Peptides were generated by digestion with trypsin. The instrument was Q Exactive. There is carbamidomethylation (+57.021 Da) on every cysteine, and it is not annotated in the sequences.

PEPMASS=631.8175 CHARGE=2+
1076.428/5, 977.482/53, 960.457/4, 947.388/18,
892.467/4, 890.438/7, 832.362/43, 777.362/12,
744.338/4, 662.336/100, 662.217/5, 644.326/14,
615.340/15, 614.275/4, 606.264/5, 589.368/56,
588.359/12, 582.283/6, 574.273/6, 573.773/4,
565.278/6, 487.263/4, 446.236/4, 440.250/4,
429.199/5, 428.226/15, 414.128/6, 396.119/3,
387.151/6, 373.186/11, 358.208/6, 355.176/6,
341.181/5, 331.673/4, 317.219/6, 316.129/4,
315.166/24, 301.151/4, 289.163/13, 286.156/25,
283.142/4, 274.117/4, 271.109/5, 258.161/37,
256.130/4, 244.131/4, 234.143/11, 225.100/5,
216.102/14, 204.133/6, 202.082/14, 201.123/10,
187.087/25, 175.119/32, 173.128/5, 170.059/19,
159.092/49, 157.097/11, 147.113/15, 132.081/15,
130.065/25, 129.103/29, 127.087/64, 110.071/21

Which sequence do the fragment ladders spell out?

The precursor is at m/z 631.8175, its charge is 2+, and its neutral mass is 1261.620 Da.

Beginning at water plus a proton (19.018), read the y ions from the C-terminus:
y1 147.113: +128.095 = K
y2 234.143: +87.030 = S
y4 428.226: +194.083 = perhaps G + H (order unknown)
y5 565.278: +137.052 = H
y6 662.336: +97.058 = P
y7 777.362: +115.026 = D
y8 890.438: +113.076 = L/I
y9 977.482: +87.044 = S
End of the y ladder to MH+: 285.15 = perhaps E + R, or V + W (order unknown)

b ions, from the N-terminus, starting at a proton (1.007):
b2 286.156: +285.149 = perhaps E + R, or V + W (order unknown)
b3 373.186: +87.030 = S

Putting the steps together: [285.149 Da]SLDPH[194.083 Da]SK. This is not a full sequence. L stands for leucine or isoleucine, which have the same mass.

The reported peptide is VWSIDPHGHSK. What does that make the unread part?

285.149 Da is VW, whose residues add up to 285.148.
194.083 Da is GH, whose residues add up to 194.080.
Its calculated mass is 1261.620 Da, and the precursor gives 1261.620.

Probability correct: 0.99
Peaks accounted for: 662.34 y6, 977.48 y9, 159.09 W immonium, 258.16 a2, 129.10 y1-H2O, 286.16 b2, 110.07 H immonium, 147.11 y1, 428.23 y4, 644.33 y6-H2O, 777.36 y7, 373.19 b3, 234.14 y2, 201.12 internal-SI, 890.44 y8, 565.28 y5, 355.18 b3-H2O, 582.28 y10²⁺, 574.27 y10-NH3²⁺ isotope, 225.10 internal-HS, 429.20 internal-PHGH, 173.13 internal-SI-CO, 331.67 y6²⁺, 573.77 y10-NH3²⁺, 960.46 y9-NH3, 283.14 y5²⁺, 274.12 internal-WS